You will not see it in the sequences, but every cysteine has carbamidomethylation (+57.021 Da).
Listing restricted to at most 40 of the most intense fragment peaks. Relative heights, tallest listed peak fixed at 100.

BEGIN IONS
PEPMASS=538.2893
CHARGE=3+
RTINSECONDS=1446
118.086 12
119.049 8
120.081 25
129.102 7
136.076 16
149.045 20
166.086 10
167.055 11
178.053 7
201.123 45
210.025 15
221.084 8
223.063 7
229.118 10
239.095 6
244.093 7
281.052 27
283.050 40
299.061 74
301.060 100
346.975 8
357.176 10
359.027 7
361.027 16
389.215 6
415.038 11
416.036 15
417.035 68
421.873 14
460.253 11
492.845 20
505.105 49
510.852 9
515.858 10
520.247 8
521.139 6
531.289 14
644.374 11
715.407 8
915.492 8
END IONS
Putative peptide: DIGADLIEAALAANQK
Confidence: 99%
Modified residues: none
Intensity explained: 17%
Protein match: C4-dicarboxylate-binding periplasmic protein DctP (dctP, Q9KQR9)
Species: Vibrio cholerae
Order taken from the database: D1-I2, G3-A4, D5-I7, E8-A9, N14-K16
Annotation: 129.102 = y(1)-H2O+, 201.123 = a(2)+, 229.118 = b(2)+, 357.176 = b(4)+, 389.215 = y(3)+, 460.253 = y(4)+, 531.289 = y(5)+, 644.374 = y(6)+, 715.407 = y(7)+, 915.492 = y(9)+

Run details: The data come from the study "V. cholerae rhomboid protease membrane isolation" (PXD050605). Source organism: Vibrio cholerae O1 biovar El Tor str. N16961. Experimental condition: strain: N16961; material: membrane fraction; fraction: gel band 10. Enzyme: trypsin. Spectra were acquired on Orbitrap Fusion Lumos.